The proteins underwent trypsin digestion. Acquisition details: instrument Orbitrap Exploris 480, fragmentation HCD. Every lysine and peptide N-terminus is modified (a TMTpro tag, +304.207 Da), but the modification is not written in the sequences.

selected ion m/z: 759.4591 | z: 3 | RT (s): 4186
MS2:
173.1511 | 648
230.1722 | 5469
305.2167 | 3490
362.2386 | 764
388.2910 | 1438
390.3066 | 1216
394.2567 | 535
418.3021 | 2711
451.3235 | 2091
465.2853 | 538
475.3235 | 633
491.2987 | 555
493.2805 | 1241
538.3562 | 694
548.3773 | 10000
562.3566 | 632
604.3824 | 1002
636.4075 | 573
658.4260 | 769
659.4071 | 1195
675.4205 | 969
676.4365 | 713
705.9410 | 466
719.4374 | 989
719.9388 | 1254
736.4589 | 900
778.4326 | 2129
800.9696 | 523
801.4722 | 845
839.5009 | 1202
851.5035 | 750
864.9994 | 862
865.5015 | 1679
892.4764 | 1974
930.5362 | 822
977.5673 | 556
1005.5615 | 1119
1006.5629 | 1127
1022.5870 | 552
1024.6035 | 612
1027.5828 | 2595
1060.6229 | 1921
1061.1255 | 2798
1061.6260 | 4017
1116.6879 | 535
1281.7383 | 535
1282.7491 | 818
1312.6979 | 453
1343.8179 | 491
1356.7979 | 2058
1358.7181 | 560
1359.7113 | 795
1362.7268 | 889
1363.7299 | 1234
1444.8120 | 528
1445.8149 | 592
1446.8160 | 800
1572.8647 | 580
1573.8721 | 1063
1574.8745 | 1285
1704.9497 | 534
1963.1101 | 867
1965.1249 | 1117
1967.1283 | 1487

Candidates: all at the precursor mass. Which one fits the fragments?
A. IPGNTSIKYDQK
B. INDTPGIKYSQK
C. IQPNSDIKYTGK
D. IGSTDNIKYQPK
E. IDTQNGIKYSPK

The answer is IGSTDNIKYQPK, option D. Ion matches (b and y): 3 for A, 2 for B, 2 for C, 14 for D and 4 for E.

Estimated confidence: confident, 99%
Peak identities:
ion	m/z
tag ion	305.2167
a1	390.3066
b1	418.3021
y1	451.3235
b2	475.3235
y2	548.3773
b3	562.3566
y5^2	636.4075
y3-H2O	658.4260
y3-NH3	659.4071
y3	676.4365
b8^2	719.4374
b8^2 isotope	719.9388
b5	778.4326
b9^2	800.9696
b9^2 isotope	801.4722
y4	839.5009
b10^2	864.9994
b10^2 isotope	865.5015
b6	892.4764
a7	977.5673
b7	1005.5615
b7 isotope	1006.5629